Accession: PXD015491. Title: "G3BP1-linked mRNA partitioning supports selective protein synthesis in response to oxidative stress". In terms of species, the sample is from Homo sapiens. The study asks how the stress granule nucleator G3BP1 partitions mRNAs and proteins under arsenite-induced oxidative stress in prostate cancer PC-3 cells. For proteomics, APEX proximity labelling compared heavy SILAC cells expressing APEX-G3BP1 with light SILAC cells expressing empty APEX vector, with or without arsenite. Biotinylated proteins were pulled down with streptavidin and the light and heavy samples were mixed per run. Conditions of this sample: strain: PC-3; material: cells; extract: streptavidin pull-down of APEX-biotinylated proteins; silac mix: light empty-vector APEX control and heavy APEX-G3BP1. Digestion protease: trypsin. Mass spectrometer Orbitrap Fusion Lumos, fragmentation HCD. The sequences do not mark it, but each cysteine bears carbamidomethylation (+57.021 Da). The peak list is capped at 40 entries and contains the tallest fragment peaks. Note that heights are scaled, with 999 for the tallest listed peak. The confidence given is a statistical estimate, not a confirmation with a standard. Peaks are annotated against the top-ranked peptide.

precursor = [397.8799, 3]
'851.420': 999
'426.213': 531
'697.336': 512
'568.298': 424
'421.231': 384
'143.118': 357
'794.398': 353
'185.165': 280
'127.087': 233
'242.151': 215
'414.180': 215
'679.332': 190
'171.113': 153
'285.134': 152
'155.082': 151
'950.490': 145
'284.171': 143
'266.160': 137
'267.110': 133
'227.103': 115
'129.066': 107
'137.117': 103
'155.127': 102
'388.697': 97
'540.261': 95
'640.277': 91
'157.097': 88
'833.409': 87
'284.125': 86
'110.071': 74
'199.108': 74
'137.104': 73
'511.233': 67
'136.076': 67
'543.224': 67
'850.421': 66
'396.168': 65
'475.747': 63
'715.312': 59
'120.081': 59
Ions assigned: Imm-H at 110.071 | Imm-F at 120.081 | GP-CO internal at 127.087 | b(2) at 129.066 | y(1)-H2O at 137.117 | GL-CO internal at 143.118 | GP internal at 155.082 | y(1) at 155.127 | VG internal at 157.097 | GL internal at 171.113 | PE-CO internal at 199.108 | PE internal at 227.103 | b(3) at 242.151 | y(2)-H2O at 266.160 | HE internal at 267.110 | GPE internal at 284.125 | y(2) at 284.171 | FH internal at 285.134 | y(6)-H2O^2 at 388.697 | EFH-H2O internal at 396.168 | EFH internal at 414.180 | y(3) at 421.231 | y(7)^2 at 426.213 | y(8)^2 at 475.747 | PEFH internal at 511.233 | EFHE internal at 543.224 | y(4) at 568.298 | PEFHE internal at 640.277 | y(5)-H2O at 679.332 | y(5) at 697.336 | y(6) at 794.398 | y(7)-H2O at 833.409 | y(7) at 851.420 | y(8) at 950.490
Best candidate: AGLVGPEFHEK(+8.01) (prob. 0.99)
Modifications: a heavy SILAC label on K11
Formula: C48[13C]6H82N12[15N]2O16
Theoretical neutral mass: 1190.6175 Da
Precursor mass error: +0.3 ppm
Intensity explained: 91%
Protein: Plectin (PLEC, Q15149)
Organism: Homo sapiens
Stretches of unproven order: A1-G2